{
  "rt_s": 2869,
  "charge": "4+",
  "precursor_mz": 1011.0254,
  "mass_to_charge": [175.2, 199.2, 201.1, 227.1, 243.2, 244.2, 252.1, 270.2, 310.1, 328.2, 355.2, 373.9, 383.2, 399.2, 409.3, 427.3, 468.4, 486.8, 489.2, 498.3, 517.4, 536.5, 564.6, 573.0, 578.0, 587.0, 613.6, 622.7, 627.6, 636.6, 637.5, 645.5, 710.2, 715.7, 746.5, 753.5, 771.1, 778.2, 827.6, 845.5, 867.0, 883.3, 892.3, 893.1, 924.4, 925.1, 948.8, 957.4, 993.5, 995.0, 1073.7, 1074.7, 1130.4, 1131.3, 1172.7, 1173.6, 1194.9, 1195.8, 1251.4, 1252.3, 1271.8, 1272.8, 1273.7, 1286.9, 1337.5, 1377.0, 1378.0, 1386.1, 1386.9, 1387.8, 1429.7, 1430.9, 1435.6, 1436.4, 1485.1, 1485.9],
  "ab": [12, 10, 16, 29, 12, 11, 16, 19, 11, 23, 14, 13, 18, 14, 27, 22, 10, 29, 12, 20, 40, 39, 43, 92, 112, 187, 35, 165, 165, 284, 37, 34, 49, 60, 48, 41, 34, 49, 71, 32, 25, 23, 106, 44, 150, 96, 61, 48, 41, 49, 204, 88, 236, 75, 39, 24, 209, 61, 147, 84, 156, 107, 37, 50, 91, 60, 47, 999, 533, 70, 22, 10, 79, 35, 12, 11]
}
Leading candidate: SRSSVKTPETVVPTALELQPSTSTDRPVTSEPTSQATR
ID confidence: confident
Alternative assignments: none found
Modified residues: none
Molecular formula: C169H286N50O64
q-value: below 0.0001
Source protein: Mediator of DNA damage checkpoint protein 1 (MDC1, Q14676)
Protein positions: 1192-1229
Taxon: Homo sapiens
Observed mass: 4040.072 Da
Peak assignments:
m/z 175.2: y1
m/z 227.1: b2-17
m/z 486.8: b9^2+
m/z 517.4: b5
m/z 578.0: b11-18^2+
m/z 587.0: b11^2+
m/z 627.6: b12-18^2+ or b6-18
m/z 636.6: b12^2+
m/z 746.5: b7
m/z 771.1: b15^2+
m/z 867.0: y16^2+
m/z 892.3: b17^2+
m/z 924.4: y26^3+
m/z 957.4: y27^3+
m/z 1073.7: y20^2+ or b10
m/z 1130.4: y21^2+
m/z 1172.7: b11
m/z 1173.6: b11 iso1
m/z 1194.9: y22^2+
m/z 1251.4: y23^2+
m/z 1271.8: b12
m/z 1272.8: b12 iso1
m/z 1286.9: y24^2+
m/z 1337.5: y25^2+
m/z 1386.1: y26^2+
m/z 1429.7: y13

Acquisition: Derived from Homo sapiens. The sample: strain: HEK293T; material: cells; extract: GFP-Trap immunoprecipitate, on-bead tryptic digest. Proteins were proteolysed with trypsin. The measurements used Orbitrap Fusion as the mass spectrometer and HCD for fragmentation. Fragments were measured at unit resolution, so match them within 0.5 m/z.